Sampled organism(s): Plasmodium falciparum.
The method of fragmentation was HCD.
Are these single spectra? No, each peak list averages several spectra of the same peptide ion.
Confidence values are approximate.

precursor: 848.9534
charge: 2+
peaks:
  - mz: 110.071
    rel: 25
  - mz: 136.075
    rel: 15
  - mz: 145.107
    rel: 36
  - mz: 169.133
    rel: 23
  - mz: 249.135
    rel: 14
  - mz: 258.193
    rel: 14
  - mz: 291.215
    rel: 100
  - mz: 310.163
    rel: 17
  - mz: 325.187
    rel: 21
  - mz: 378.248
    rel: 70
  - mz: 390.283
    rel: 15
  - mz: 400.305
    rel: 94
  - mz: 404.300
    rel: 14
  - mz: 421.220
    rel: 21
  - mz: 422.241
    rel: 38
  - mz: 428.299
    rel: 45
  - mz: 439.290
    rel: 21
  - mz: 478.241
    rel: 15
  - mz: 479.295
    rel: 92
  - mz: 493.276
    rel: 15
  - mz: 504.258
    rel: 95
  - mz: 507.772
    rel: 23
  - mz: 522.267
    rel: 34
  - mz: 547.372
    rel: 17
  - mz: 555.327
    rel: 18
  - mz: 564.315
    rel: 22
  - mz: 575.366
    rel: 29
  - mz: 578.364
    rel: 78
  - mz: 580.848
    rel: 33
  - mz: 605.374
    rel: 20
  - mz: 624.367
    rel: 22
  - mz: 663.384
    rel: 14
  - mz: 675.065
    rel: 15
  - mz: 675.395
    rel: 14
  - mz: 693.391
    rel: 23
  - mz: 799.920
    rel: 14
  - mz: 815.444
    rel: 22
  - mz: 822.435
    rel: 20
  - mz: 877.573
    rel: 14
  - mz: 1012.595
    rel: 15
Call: (itraq4)-IGIFGQDEDVTSK(itraq4)
ID confidence: 0.99
Alternatives: -
Modifications: an iTRAQ 4-plex tag on the N-terminus and an iTRAQ 4-plex tag on K13
Share of listed intensity explained: 50%
Order taken from the database: G2-I3, G5-D7
Matched peaks: whole tag 145.107, b1 258.193, y1 291.215, y2 378.248, a3 400.305, b3 428.299, y3 479.295, a4 547.372, b4 575.366, y4 578.364, y5 693.391, y6 822.435